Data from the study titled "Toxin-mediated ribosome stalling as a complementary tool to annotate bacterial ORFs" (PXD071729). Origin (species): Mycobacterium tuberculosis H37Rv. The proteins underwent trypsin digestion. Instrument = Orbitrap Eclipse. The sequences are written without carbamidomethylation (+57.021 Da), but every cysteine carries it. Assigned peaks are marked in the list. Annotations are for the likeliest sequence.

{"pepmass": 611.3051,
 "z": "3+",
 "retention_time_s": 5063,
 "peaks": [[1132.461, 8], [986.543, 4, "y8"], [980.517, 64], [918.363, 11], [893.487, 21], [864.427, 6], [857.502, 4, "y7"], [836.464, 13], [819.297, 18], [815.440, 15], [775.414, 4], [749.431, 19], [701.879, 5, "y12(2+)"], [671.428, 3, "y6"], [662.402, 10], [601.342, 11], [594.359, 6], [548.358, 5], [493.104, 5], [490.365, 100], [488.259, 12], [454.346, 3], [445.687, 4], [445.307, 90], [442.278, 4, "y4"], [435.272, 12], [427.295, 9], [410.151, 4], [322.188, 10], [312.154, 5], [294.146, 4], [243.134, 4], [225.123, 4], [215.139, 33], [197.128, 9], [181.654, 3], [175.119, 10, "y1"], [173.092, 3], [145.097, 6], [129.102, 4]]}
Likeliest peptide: EGNEPYGVEWTKPVAR (90%)
PTMs: none
Formula: C82H122N22O26
Theoretical neutral mass: 1830.8901 Da
Matched intensity: 5%
Bonds covered: 6 of 15
Protein: Phthiodiolone/phenolphthiodiolone dimycocerosates ketoreductase (Rv2951c, P9WIB7)
Taxon: Mycobacterium tuberculosis
Precursor neutral mass: 1830.893 Da
Apparently also in the isolation window: ELSGSSNLLFR (2+), giving b2 = 243.134; y2 = 322.188; y3 = 435.272; y4 = 548.358; y5 = 662.402; y6 = 749.431; y7 = 836.464; y8 = 893.487; y9 = 980.517